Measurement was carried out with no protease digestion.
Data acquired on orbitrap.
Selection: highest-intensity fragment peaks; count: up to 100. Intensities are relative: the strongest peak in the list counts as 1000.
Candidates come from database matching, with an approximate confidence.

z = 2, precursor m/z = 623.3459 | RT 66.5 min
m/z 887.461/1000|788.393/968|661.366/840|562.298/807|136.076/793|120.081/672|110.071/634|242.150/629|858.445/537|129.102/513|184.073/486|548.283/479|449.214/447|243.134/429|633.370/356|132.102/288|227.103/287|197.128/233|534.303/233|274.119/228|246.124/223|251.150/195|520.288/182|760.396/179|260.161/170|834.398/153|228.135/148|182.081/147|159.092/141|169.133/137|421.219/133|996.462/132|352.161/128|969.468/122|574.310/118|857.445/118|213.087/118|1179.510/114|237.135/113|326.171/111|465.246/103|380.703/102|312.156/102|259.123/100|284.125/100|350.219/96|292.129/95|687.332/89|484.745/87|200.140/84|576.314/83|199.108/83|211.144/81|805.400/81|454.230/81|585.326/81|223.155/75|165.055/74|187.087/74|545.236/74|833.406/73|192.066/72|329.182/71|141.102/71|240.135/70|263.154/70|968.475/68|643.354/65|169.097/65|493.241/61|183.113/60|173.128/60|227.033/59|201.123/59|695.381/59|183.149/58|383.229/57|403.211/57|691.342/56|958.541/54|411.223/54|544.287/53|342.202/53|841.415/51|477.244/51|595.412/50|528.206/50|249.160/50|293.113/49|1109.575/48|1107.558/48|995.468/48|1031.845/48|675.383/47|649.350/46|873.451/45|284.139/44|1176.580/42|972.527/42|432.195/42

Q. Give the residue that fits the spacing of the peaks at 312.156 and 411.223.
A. The gap amounts to 99.067; the matching residue is valine (V) at residue mass 99.068.

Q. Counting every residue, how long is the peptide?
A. Residue count: 11.

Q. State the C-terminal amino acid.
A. L/I, leucine or isoleucine.

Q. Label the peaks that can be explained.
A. y1 (132.102), y2 (260.161), y5 (585.326), b2 (197.128), b3 (312.156), b4 (411.223), b5 (548.283), b6 (661.366), b8 (887.461), y2-H2O (242.150), y2-NH3 (243.134), y3-NH3 (342.202), b6-H2O (643.354), a2 (169.133), a4 (383.229), a5 (520.288), a6 (633.370), internal PEV (326.171), internal VHL (350.219), internal DVH (352.161), internal PDVH (449.214), internal PEVQ (454.230), internal DVHL (465.246), internal HLPE (477.244), internal PDVHL (562.298), imm(H) (110.071)

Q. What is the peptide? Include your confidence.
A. VPDVHLPEVQL [very strong, 99%]